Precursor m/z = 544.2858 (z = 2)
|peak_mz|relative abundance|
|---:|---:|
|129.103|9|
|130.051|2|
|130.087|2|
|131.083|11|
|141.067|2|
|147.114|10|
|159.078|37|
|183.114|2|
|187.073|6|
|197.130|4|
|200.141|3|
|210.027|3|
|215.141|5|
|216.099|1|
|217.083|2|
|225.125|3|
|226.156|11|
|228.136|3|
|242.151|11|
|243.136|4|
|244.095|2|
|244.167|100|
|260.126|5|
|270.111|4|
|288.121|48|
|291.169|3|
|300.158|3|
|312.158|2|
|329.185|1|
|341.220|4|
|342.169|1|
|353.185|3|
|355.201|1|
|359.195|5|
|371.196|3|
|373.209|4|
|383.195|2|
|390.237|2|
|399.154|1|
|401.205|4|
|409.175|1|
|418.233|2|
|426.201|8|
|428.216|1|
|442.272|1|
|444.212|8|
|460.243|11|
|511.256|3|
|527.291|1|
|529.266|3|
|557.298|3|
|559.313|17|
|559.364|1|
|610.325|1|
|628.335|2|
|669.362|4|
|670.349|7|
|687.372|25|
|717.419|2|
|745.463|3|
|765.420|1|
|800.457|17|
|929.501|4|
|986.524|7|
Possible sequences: {"TGEIQVTDPK": "99%"}
Mods: none
Calculated mass: 1086.5557 Da
Intensity explained: 90%
Bond coverage: 9 of 9
Protein: Protein 4.1 homolog isoform X1 (LOC113494423, A0A7E5VJS5)
Observed mass: 1086.557 Da
Peak identities: 147.11 y1 +K | 244.17 y2 +P | 359.20 y3 +D | 460.24 y4 +T | 559.31 y5 +V | 687.37 y6 +Q | 800.46 y7 +I | 929.50 y8 +E | 986.52 y9 +G | 159.08 b2 +TG | 288.12 b3 +E | 401.21 b4 +I | 529.27 b5 +Q | 628.34 b6 +V | 129.10 y1-H2O | 130.09 y1-NH3 | 226.16 y2-H2O | 342.17 y3-NH3 | 669.36 y6-H2O | 670.35 y6-NH3 | 141.07 b2-H2O | 270.11 b3-H2O | 383.20 b4-H2O | 511.26 b5-H2O | 610.33 b6-H2O | 131.08 a2 | 260.13 a3 | 373.21 a4 | 187.07 int(GE) | 200.14 int(QV-CO) | 215.14 int(EI-CO) | 217.08 int(TD) | 225.13 int(EI-H2O) | 228.14 int(QV) | 242.15 int(IQ) | 243.14 int(EI) | 300.16 int(GEI) | 329.19 int(QVT) | 341.22 int(IQV) | 353.19 int(EIQ-H2O) | 371.20 int(EIQ) | 428.22 int(GEIQ) | 442.27 int(IQVT) | 444.21 int(QVTD)

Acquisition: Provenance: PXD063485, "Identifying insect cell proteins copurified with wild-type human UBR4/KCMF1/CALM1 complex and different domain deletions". The sample analysed here came from Trichoplusia ni. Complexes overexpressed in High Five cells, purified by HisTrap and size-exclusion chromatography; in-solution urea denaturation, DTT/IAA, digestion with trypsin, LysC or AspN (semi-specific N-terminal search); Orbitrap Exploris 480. Sample conditions: strain: High Five cells; material: purified recombinant human UBR4/KCMF1/CALM1 complex with copurified insect proteins; extract: HisTrap affinity and size-exclusion purification. Proteins were cut into peptides with trypsin. The spectra come from Orbitrap Exploris 480, and fragmentation was by HCD.